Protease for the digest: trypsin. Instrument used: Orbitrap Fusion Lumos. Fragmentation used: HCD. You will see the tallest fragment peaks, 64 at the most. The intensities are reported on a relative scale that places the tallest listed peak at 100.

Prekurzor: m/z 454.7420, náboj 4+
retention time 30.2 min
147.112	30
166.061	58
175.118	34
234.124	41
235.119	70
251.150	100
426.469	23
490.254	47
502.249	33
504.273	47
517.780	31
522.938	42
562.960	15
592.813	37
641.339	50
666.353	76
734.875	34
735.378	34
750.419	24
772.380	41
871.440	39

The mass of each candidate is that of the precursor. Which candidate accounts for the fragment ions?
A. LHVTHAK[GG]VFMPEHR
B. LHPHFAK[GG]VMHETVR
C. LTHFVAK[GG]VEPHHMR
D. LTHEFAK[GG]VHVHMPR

Result: B, LHPHFAK[GG]VMHETVR.

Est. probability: 0.99
Peak labels:
y1 175.118
y4 504.273
y5 641.339
y6 772.380
y7 871.440
y9^2 592.813
y10^2 666.353
y11^2 734.875
y11^3 490.254
y13^4 426.469
b2 251.150
internal-HP 235.119
y11^2 13C 735.378